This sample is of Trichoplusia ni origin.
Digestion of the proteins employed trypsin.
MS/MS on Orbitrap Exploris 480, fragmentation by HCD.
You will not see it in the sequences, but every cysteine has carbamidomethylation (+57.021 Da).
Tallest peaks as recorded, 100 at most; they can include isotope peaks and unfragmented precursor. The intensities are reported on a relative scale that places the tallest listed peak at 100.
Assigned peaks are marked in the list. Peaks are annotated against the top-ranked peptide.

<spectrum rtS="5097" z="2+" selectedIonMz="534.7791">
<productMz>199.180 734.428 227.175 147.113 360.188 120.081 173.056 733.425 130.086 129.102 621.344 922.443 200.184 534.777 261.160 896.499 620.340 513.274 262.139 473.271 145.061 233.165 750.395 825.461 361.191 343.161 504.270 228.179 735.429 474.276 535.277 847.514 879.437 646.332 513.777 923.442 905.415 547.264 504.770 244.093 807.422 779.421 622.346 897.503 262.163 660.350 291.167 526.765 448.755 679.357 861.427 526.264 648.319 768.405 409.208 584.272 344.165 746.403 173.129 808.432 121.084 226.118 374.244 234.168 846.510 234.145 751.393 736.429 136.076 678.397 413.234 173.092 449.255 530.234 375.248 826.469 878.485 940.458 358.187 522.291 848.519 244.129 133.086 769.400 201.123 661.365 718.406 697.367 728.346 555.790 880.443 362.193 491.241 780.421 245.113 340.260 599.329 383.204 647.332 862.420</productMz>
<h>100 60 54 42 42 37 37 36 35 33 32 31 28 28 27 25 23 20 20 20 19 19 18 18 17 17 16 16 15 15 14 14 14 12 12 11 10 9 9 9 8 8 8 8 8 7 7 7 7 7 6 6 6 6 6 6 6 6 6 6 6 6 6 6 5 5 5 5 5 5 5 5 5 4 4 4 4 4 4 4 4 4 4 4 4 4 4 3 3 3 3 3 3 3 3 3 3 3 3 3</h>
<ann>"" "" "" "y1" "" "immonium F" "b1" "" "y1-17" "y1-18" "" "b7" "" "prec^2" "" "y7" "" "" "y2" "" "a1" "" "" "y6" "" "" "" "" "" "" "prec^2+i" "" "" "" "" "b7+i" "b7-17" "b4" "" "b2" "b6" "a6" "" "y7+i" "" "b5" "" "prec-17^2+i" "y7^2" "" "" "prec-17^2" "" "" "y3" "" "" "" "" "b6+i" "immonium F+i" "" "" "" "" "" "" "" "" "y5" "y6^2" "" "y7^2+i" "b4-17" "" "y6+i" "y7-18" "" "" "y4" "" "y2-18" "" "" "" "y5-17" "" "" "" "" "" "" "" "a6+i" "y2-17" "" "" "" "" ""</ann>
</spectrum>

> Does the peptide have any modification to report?
Yes, it carries carbamylation on the N-terminus.

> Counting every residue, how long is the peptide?
Residues: 8.

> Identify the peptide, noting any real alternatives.
[Carbamyl]-EAFRLFDK
Assignment confidence: probable
Could also be: none

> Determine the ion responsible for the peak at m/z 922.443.
m/z 922.443 is labelled b7, which refers to the first 7 residues (EAFRLFD), charge 1+.

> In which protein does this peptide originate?
Calmodulin-like isoform X1 (LOC113493503, A0A7E5VG85), residues 130 to 137.

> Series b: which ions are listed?
b1, b2, b4, b5, b6 and b7.

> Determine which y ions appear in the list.
y1, y2, y3, y4, y5, y6 and y7.